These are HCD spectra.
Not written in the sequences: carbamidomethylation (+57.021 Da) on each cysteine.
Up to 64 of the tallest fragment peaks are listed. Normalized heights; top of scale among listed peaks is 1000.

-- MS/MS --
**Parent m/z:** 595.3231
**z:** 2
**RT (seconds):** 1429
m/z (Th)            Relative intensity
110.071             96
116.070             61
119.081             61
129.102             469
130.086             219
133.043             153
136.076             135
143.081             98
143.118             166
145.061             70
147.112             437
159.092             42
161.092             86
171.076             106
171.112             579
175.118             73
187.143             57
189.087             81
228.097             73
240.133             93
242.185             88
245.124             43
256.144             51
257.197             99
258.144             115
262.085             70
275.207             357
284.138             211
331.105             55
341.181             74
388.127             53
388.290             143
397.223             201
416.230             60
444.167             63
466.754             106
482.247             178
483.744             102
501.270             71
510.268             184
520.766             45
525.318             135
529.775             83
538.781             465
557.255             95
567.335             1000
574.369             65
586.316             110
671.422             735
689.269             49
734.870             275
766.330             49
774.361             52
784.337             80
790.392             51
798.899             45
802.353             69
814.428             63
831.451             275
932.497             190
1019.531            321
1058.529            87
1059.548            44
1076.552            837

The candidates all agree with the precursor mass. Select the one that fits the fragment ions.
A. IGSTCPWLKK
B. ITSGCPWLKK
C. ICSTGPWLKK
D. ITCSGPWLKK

A fits best. Counting the matched b and y ions gives 16 for A, 10 for B, 8 for C and 8 for D.

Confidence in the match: 99%
What each peak is: 147.11: y1, 275.21: y2, 388.29: y3, 574.37: y4, 671.42: y5, 831.45: y6, 416.23: y6 2+, 932.50: y7, 466.75: y7 2+, 1019.53: y8, 510.27: y8 2+, 1076.55: y9, 538.78: y9 2+, 171.11: b2, 258.14: b3, 802.35: b7, 129.10: y1-H2O, 130.09: y1-NH3, 257.20: y2-H2O, 814.43: y6-NH3, 529.78: y9-H2O 2+, 240.13: b3-H2O, 341.18: b4-H2O, 784.34: b7-H2O, 143.12: a2, 774.36: a7, 586.32: parent-H2O 2+, 145.06: GS internal, 161.09: ST-CO internal, 171.08: ST-H2O internal, 189.09: ST internal, 242.19: LK internal, 256.14: PW-CO internal, 262.09: TC internal, 284.14: PW internal, 397.22: PWL internal, 444.17: CPW internal, 525.32: PWLK internal, 557.26: CPWL internal, 133.04: immonium C(cam), 159.09: immonium W